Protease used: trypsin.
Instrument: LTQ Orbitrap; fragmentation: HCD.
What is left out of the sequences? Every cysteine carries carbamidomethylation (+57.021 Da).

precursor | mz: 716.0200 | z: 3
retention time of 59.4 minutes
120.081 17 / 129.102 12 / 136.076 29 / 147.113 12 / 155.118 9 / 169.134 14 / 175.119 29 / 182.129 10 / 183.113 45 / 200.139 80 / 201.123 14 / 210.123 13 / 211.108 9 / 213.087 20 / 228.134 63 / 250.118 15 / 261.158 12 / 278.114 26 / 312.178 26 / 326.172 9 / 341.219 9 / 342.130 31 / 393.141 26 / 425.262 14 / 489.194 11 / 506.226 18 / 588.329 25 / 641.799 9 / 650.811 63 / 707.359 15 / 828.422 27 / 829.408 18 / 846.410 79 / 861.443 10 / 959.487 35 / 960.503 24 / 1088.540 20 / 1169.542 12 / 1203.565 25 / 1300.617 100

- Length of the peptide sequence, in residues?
  17 residues.

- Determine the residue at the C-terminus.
  Arginine (R)

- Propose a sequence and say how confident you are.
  {"QVINYDLPDEIEEYIHR": 0.99}

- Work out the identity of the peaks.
  136.076	imm. Y
175.119	y1+
200.139	a2+
210.123	b2-H2O+
211.108	b2-NH3+
213.087	int(PD)
228.134	b2+
250.118	int(NY-CO)
278.114	int(NY)
312.178	y2+
326.172	int(DLP)
341.219	b3+
342.130	int(PDE)
393.141	int(NYD)
425.262	y3+
506.226	int(INYD)
588.329	y4+
650.811	y10++
707.359	y11++
828.422	b7-H2O+
829.408	b7-NH3+
846.410	y6+
959.487	y7+
1088.540	y8+
1169.542	b10-H2O+
1203.565	y9+

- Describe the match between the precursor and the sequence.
  The expected m/z is 716.0199, making the error +0.1 ppm.

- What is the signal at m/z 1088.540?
  The annotation at m/z 1088.540 is y8+, which stands for the last 8 residues (EIEEYIHR), charge 1+.